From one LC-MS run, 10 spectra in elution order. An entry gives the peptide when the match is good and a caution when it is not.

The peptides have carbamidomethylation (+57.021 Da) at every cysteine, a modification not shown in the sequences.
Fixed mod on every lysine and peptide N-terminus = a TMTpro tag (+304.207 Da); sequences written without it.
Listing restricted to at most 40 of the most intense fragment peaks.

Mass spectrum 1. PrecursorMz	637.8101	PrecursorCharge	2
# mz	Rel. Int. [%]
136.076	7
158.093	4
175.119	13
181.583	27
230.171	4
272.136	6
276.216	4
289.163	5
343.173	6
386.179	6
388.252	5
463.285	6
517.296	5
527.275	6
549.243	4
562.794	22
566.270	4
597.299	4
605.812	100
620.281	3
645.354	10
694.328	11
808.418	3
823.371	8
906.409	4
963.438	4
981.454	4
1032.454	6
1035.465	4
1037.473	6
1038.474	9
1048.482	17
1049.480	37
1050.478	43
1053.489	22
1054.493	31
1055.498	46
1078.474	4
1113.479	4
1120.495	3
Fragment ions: 136.076 -> immonium Y, 158.093 -> y1-NH3, 175.119 -> y1, 272.136 -> y2-NH3, 289.163 -> y2, 386.179 -> y3-NH3, 517.296 -> b2-CH4SO, 549.243 -> y4-NH3, 566.270 -> y4, 605.812 -> precursor-CH4SO 2+, 645.354 -> b3-CH4SO, 694.328 -> y5, 808.418 -> b4-CH4SO, 823.371 -> y6
What it could be:
1. M(ox)EQYNNR | good
Modified residues: oxidation on M1; Elemental formula: C46[13C]7H84N14[15N]2O18S; Bonds covered: 5 of 6; Organism: Plasmodium falciparum

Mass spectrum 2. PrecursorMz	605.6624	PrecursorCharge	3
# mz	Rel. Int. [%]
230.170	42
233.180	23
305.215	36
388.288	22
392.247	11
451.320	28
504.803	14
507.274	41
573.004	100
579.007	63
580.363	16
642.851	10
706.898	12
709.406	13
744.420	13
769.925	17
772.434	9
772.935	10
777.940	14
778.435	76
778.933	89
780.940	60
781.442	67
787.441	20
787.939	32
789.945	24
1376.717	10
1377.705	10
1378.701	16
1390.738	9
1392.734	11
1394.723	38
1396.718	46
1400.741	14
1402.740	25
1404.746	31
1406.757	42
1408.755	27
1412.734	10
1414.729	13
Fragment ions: 305.215 -> intact tag, 392.247 -> b1, 451.320 -> y1, 504.803 -> b4-H3PO4 2+, 507.274 -> b2, 573.004 -> precursor-H3PO4 3+, 580.363 -> y2, 709.406 -> y3, 778.435 -> y4-H3PO4
What it could be:
1. SDKS(ph)EEK | firm
Modified residues: phosphorylation on S4; Elemental formula: C56[13C]21H131N12[15N]6O28P; Bonds covered: 5 of 6; Organism: Plasmodium falciparum

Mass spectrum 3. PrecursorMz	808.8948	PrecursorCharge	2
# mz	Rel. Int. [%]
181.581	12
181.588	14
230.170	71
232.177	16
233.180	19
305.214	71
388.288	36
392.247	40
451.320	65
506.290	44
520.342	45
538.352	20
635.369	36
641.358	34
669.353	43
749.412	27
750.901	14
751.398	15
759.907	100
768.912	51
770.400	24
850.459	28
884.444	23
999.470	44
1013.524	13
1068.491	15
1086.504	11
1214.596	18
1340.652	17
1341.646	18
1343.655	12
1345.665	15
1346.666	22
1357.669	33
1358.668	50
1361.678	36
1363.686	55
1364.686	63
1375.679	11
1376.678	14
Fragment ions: 305.214 -> intact tag, 392.247 -> b1, 451.320 -> y1, 506.290 -> b2, 520.342 -> y2-H3PO4, 635.369 -> y3-H3PO4, 641.358 -> a3, 669.353 -> b3, 749.412 -> y4-H3PO4, 759.907 -> precursor-H3PO4 2+, 770.400 -> b4, 850.459 -> y5-H3PO4, 884.444 -> b5, 999.470 -> b6, 1013.524 -> y6-H3PO4, 1068.491 -> b7-H3PO4
What it could be:
1. SNYTNDS(ph)K | firm
Modified residues: phosphorylation on S7; Elemental formula: C53[13C]14H108N13[15N]4O26P; Bonds covered: 7 of 7; Organism: Plasmodium falciparum

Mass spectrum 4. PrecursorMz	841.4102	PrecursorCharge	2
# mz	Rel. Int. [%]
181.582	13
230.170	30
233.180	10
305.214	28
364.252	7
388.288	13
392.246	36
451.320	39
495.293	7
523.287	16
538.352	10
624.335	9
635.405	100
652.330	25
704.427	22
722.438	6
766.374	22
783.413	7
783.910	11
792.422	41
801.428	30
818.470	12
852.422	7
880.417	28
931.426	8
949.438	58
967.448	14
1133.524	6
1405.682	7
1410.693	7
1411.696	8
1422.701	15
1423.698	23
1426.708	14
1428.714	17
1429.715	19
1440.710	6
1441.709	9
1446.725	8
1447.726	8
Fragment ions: 305.214 -> intact tag, 364.252 -> a1, 392.246 -> b1, 451.320 -> y1, 495.293 -> a2, 523.287 -> b2, 538.352 -> y2, 624.335 -> a3, 635.405 -> y3, 652.330 -> b3, 704.427 -> y4-H3PO4, 766.374 -> b4, 792.422 -> precursor-H3PO4 2+, 818.470 -> y5-H3PO4, 852.422 -> a5, 880.417 -> b5, 949.438 -> b6-H3PO4, 1133.524 -> b8-H3PO4
What it could be:
1. SMENNS(ph)PSK | firm
Modified residues: phosphorylation on S6; Elemental formula: C54[13C]14H115N14[15N]4O26PS; Bonds covered: 8 of 8; Organism: Plasmodium falciparum

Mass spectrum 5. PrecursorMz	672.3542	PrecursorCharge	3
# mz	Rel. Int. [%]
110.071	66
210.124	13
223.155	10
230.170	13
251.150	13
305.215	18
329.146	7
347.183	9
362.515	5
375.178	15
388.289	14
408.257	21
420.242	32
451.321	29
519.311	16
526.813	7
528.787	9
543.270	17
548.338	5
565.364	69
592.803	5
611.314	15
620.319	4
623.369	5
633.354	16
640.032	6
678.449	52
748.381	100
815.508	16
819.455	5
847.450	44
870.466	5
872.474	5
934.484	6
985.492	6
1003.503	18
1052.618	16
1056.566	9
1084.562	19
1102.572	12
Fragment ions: 110.071 -> immonium H, 223.155 -> HL-CO internal, 251.150 -> HL internal, 305.215 -> intact tag, 329.146 -> VND internal, 408.257 -> y4 2+, 420.242 -> b1, 451.321 -> y1, 519.311 -> b2, 548.338 -> y2-NH3, 565.364 -> y2, 620.319 -> b9-H3PO4 2+, 633.354 -> b3, 678.449 -> y3, 748.381 -> b4, 815.508 -> y4, 819.455 -> a5, 847.450 -> b5, 934.484 -> b6, 1003.503 -> b7-H3PO4, 1102.572 -> b8-H3PO4
What it could be:
1. DVNDVSS(ph)VHLNK | good
Modified residues: phosphorylation on S7; Elemental formula: C71[13C]14H142N19[15N]4O30P; Bonds covered: 10 of 11; Organism: Plasmodium falciparum

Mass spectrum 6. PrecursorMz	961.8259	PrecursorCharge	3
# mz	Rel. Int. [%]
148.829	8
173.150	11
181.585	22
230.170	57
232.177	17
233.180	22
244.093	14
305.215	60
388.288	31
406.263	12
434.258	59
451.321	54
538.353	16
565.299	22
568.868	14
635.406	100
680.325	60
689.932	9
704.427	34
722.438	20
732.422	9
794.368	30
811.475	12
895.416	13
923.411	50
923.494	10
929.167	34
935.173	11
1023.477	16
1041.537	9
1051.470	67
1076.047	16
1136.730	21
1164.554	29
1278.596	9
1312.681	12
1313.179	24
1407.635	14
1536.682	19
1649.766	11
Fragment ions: 244.093 -> NE internal, 305.215 -> intact tag, 406.263 -> a1, 434.258 -> b1, 451.321 -> y1, 538.353 -> y2, 565.299 -> b2, 568.868 -> y5-H3PO4 2+, 635.406 -> y3, 680.325 -> b3, 689.932 -> y7-H3PO4 2+, 704.427 -> y4-H3PO4, 794.368 -> b4, 811.475 -> y9-H3PO4 2+, 895.416 -> a5, 923.411 -> b5, 929.167 -> precursor-H3PO4 3+, 1023.477 -> a6, 1041.537 -> b12 2+, 1051.470 -> b6, 1076.047 -> b13-H3PO4 2+, 1136.730 -> y5-H3PO4, 1164.554 -> b7, 1278.596 -> b8, 1407.635 -> b9, 1536.682 -> b10, 1649.766 -> b11
What it could be:
1. EMDNEQINEEIKS(ph)PSK | firm
Modified residues: phosphorylation on S13; Elemental formula: C101[13C]21H203N24[15N]6O44PS; Bonds covered: 15 of 15; Organism: Plasmodium falciparum

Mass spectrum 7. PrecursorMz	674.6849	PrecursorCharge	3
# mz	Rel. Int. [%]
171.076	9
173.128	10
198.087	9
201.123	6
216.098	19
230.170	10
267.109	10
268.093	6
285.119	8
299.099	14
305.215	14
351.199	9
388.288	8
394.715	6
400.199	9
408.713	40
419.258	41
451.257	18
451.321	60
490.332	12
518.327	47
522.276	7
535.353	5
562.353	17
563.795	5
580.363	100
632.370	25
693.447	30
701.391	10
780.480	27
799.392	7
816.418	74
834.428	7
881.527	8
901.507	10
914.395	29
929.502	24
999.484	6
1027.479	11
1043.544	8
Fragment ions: 173.128 -> SI-CO internal, 198.087 -> NT-H2O internal, 201.123 -> SI internal, 216.098 -> NT internal, 305.215 -> intact tag, 419.258 -> b1, 451.321 -> y1, 490.332 -> a2, 518.327 -> b2, 562.353 -> y2-H2O, 580.363 -> y2, 632.370 -> b3, 693.447 -> y3, 701.391 -> b4-H3PO4, 780.480 -> y4, 816.418 -> b5-H3PO4, 881.527 -> y5, 914.395 -> b5, 929.502 -> b6-H3PO4, 999.484 -> a6, 1027.479 -> b6, 1043.544 -> b7-H3PO4
What it could be:
1. NVNS(ph)DINTSIEK | firm
Modified residues: phosphorylation on S4; Elemental formula: C70[13C]14H143N18[15N]4O32P; Bonds covered: 10 of 11; Organism: Plasmodium falciparum

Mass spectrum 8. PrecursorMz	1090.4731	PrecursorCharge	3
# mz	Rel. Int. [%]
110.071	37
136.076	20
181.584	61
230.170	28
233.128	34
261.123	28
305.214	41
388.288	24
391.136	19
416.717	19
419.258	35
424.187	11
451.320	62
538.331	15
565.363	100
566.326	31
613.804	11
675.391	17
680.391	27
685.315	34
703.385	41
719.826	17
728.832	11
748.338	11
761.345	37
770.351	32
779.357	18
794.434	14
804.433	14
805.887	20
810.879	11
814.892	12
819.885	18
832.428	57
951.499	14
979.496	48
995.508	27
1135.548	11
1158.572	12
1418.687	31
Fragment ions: 110.071 -> immonium H, 136.076 -> immonium Y, 233.128 -> PY-CO internal, 261.123 -> PY internal, 305.214 -> intact tag, 416.717 -> b4 2+, 419.258 -> b1, 424.187 -> PYY internal, 451.320 -> y1, 538.331 -> a2, 565.363 -> y2, 566.326 -> b2, 675.391 -> a3, 703.385 -> b3, 804.433 -> a4, 832.428 -> b4, 951.499 -> a5, 979.496 -> b5, 1135.548 -> b7-H2O
What it could be:
1. NFHEFSSHDS(ph)TVPYYS(ph)NNNNK | speculative
2. NFHEFSS(ph)HDSTVPYYS(ph)NNNNK | speculative
3. NFHEFSS(ph)HDSTVPY(ph)YSNNNNK | speculative
4. NFHEFSSHDSTVPY(ph)YS(ph)NNNNK | speculative
The site of the modification is ambiguous.

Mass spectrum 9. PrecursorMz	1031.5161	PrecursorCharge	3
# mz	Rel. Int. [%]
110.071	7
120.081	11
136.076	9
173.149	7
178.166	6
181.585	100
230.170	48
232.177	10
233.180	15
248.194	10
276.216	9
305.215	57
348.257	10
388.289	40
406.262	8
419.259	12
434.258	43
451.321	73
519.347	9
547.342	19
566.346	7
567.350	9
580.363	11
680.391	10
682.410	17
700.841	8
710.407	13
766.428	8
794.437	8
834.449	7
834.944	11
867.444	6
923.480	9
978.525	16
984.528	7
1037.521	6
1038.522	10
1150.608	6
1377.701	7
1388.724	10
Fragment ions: 136.076 -> immonium Y, 305.215 -> intact tag, 406.262 -> a1, 434.258 -> b1, 451.321 -> y1, 519.347 -> a2, 547.342 -> b2, 566.346 -> y2, 680.391 -> y3, 682.410 -> a3, 710.407 -> b3, 794.437 -> y4, 923.480 -> y5, 1037.521 -> y6, 1150.608 -> y7
What it could be:
1. EIYM(ox)KEES(ph)DLLNENNDK | firm
Modified residues: oxidation on M4 and phosphorylation on S8; Elemental formula: C111[13C]21H214N25[15N]6O48PS; Bonds covered: 10 of 16; Organism: Plasmodium falciparum

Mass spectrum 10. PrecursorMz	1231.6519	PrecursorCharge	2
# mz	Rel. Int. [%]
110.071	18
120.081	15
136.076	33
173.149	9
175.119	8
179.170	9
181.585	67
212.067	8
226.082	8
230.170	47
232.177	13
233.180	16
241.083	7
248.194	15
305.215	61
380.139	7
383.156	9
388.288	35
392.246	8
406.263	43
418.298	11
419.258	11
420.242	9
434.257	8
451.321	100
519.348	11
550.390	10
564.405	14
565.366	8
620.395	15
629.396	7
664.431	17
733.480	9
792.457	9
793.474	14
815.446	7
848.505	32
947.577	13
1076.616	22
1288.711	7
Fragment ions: 305.215 -> intact tag, 406.263 -> b1, 451.321 -> y1, 519.348 -> b2, 550.390 -> y2, 620.395 -> b3, 664.431 -> y3, 733.480 -> b4, 793.474 -> y4, 848.505 -> b5, 947.577 -> b6, 1076.616 -> b7, 1288.711 -> y9-H3PO4
What it could be:
1. TITLDVEPS(ph)DTIENVK | fair
2. TITLDVEPSDT(ph)IENVK | speculative
The site of the modification is ambiguous.

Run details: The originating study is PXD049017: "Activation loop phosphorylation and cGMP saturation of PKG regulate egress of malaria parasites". Sample origin: Plasmodium falciparum 3D7. Experimental condition: strain: 3D7; material: schizonts; treatment: compound 2 for 2 h then washout for 15 min; extract: phosphopeptides (SMOAC TiO2 and Fe-NTA), high pH reversed-phase fraction; tmt mix: PKG-GFP control, pkg T695A and pkg T695E lines (rapamycin treated), 3 biological x 2 technical replicates; fraction: 4. The peptides come from proteins digested with trypsin. For these measurements the instrument was Orbitrap Eclipse and fragmentation was done by HCD.